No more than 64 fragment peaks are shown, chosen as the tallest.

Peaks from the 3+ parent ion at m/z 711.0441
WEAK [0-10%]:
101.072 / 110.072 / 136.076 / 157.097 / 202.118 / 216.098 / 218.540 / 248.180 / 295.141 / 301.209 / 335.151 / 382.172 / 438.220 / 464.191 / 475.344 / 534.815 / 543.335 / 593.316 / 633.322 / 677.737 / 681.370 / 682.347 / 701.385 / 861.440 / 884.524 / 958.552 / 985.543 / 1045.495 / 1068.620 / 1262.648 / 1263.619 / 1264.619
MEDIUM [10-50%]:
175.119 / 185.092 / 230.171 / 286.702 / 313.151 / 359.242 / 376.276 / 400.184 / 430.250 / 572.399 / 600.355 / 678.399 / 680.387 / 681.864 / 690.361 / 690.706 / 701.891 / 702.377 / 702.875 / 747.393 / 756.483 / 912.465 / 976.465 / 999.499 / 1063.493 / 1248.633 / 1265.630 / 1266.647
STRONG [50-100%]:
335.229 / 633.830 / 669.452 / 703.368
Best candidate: [+229.1629]-AELGM[+15.9949]NDSPSQSPPVK[+229.1629]
Confidence: 0.99
Modified residues: a TMT 6/10/11-plex tag on the N-terminus, oxidation on M5 and a TMT 6/10/11-plex tag on K16
Molecular formula: C85[13C]8H153N21[15N]2O31S
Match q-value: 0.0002
Precursor neutral mass: 2130.110 Da
Assigned peaks: 101.072 [Imm-Q]; 157.097 [int SP-CO]; 185.092 [int SP]; 216.098 [int SQ]; 230.171 [cleaved tag]; 286.702 [y3++]; 295.141 [int PSQ-H2O]; 301.209 [b1]; 313.151 [int PSQ]; 335.229 [y4++]; 376.276 [y1]; 400.184 [int SPSQ]; 430.250 [b2]; 475.344 [y2]; 534.815 [y8++]; 543.335 [b3]; 572.399 [y3]; 600.355 [b4]; 669.452 [y4]; 747.393 [b5]; 756.483 [y5]; 861.440 [b6]; 912.465 [b7-CH4SO]; 976.465 [b7]; 999.499 [b8-CH4SO]; 1045.495 [b8-H2O]; 1063.493 [b8]; 1068.620 [y8]

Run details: Material from Rattus norvegicus was analysed. The sample: material: adenohypophysis; multiplexed conditions: negative control and GnRH (gonadorelin) treated. Enzymatic digestion was performed using trypsin. Instrument: Q Exactive HF, HCD.